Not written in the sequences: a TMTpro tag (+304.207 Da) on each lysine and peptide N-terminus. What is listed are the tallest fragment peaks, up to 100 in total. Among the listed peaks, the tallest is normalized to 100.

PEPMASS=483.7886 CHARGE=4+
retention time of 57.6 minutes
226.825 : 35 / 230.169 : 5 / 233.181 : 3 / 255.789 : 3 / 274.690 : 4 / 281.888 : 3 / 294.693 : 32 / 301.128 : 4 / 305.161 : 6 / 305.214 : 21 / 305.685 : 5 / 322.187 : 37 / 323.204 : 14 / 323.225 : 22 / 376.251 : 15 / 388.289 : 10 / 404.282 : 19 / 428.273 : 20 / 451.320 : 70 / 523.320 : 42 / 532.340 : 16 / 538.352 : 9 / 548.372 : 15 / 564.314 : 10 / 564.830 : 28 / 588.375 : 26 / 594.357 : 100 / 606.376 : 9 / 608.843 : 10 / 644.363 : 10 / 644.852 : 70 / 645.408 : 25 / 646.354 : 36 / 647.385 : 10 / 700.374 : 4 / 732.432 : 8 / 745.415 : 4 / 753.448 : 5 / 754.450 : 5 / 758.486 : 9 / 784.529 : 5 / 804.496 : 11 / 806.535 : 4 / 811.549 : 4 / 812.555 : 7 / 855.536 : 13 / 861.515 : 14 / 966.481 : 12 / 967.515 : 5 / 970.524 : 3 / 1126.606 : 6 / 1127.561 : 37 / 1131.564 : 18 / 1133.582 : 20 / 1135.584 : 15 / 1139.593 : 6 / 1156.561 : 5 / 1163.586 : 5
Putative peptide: VQLAALYHGHSK (confident)
Chemical formula: C76[13C]14H144N20[15N]4O22; Cleavages seen: 7 of 11; Protein match: Uncharacterized protein (Bd3239, Q6MIC5); Residues: 251-262; Species: Bdellovibrio bacteriovorus; Order taken from the database: A5-H8, G9-H10
Matched peaks: {"y1": 451.32, "intact tag": 305.21, "b1": 404.28, "b2": 532.34, "y8++": 608.84, "y7-H2O++": 564.31, "y9++": 644.36, "y2": 538.35, "y4": 732.43}
Apparently also in the isolation window: AFAPLGHK/3 at m/z 483.63, with b2 523.32, y2 588.38, b3 594.36, y4 758.49, b5 804.50, y5 855.54, b6 861.52

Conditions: Sample: Bdellovibrio bacteriovorus HD100. The sample: strain: HD100 and K-12 MG1655; material: cell pellet; genotype: wild type; medium: Ca/HEPES buffer. The protein sample was treated with trypsin for digestion. The peptides were measured on Orbitrap Fusion Lumos.